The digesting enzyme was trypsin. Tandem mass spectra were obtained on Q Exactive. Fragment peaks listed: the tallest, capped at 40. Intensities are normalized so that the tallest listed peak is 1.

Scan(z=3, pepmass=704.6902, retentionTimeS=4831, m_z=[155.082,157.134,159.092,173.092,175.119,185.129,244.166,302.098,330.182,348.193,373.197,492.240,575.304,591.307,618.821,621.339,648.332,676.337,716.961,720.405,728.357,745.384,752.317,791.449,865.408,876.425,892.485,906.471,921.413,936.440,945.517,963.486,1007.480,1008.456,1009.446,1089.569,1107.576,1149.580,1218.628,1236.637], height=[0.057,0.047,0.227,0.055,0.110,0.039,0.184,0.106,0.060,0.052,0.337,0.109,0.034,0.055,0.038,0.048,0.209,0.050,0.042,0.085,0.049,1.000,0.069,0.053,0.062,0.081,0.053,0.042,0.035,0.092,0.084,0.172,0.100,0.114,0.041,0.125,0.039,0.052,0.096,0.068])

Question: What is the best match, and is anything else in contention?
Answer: LGALEHVATAWSMPGVSTER (99%)

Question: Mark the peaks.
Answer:
  745.38 y7
  373.20 y7(2+)
  159.09 imm(W)
  648.33 y6
  175.12 y1
  492.24 y4
  1218.63 b12-18
  720.41 b7
  945.52 b10-18
  876.43 y8
  1236.64 b12
  155.08 int. PG
  173.09 int. AT
  591.31 y5
  892.49 b9
  791.45 b8
  728.36 y7-17
  621.34 b6
  157.13 int. AL-28
  185.13 int. AL
  618.82 b12(2+)
  575.30 b11(2+)

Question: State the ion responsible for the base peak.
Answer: m/z 745.384 corresponds to y7, i.e. the last 7 residues (PGVSTER), charge 1+.

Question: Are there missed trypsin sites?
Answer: No site was missed.